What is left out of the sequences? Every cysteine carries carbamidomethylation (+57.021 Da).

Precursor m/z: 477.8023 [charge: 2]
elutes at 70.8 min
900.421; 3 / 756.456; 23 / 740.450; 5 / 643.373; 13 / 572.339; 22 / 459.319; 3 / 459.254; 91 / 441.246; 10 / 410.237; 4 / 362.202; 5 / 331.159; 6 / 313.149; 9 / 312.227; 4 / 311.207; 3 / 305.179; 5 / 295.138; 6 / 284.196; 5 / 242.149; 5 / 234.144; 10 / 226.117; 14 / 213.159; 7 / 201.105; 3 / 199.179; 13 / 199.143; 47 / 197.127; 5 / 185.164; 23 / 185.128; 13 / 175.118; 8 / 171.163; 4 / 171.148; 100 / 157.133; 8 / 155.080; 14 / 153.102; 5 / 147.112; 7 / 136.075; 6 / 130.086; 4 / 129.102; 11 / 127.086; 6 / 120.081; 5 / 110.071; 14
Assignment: VVLALPGASK
Chance of being right: 99%
Competing matches: none close
Modifications: none
Precursor error: -1.0 ppm
Cleavages seen: 8 of 9
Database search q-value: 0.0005
Source protein: Heat shock protein (DASC09_042950, A0AAV5QPV1)
Location: 301-310
Residues whose order the peaks leave open: none
Assignments: 147.11 = y1; 234.14 = y2; 305.18 = y3; 362.20 = y4; 459.25 = y5; 572.34 = y6; 643.37 = y7; 756.46 = y8; 199.14 = b2; 312.23 = b3; 129.10 = y1-H2O; 130.09 = y1-NH3; 441.25 = y5-H2O; 171.15 = a2; 127.09 = PG-CO internal; 155.08 = PG internal; 157.13 = LA-CO internal; 185.13 = LA internal; 185.16 = VL-CO internal; 213.16 = VL internal; 226.12 = PGA internal; 284.20 = VLA internal; 313.15 = PGAS internal

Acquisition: Digestion was done with trypsin. These are HCD spectra acquired on Q Exactive.